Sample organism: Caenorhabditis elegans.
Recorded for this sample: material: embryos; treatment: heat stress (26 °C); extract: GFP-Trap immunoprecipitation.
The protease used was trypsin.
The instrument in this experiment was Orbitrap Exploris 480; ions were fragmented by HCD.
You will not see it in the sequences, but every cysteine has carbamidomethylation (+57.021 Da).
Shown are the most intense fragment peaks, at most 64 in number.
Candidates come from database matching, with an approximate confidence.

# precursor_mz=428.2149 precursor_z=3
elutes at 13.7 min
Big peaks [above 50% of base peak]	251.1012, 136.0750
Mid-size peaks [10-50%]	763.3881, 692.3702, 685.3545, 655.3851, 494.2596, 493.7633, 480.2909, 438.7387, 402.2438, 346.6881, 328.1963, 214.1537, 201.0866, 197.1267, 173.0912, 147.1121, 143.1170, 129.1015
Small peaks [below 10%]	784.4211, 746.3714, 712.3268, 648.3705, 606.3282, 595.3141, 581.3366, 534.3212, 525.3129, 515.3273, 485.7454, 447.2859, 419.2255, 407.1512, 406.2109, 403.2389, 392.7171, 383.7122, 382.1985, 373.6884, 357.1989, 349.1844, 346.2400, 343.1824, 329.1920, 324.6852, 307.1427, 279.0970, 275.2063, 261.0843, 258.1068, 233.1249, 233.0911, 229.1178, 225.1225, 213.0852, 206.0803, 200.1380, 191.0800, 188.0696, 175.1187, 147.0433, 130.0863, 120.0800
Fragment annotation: 147.1121 [y1 +K] | 275.2063 [y2 +K] | 346.2400 [y3 +A] | 447.2859 [y4 +T] | 534.3212 [y5 +S] | 648.3705 [y6 +N] | 324.6852 [y6^2+] | 763.3881 [y7 +D] | 382.1985 [y7^2+] | 438.7387 [y8^2+ +L] | 279.0970 [b2 +DY] | 407.1512 [b3 +Q] | 129.1015 [y1-18] | 130.0863 [y1-17] | 746.3714 [y7-17] | 373.6884 [y7-17^2+] | 493.7633 [y9-18^2+] | 494.2596 [y9-17^2+] | 261.0843 [b2-18] | 251.1012 [a2] | 173.0912 [int. TA] | 200.1380 [int. AK] | 229.1178 [int. LD] | 136.0750 [immonium Y]
ID: DYQLDNSTAKK
How sure: very strong
Alternative assignments: nothing close
Modified residues: none; Molecular formula: C54H87N15O21; Share of listed intensity explained: 55%; Cleavages seen: 9 of 10; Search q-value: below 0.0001; Protein: Clustered mitochondria protein homolog (clu-1, P34466); Location: 911-921; Species: Caenorhabditis elegans; Neutral mass: 1281.623 Da; Residues the ladder does not order: D1-Y2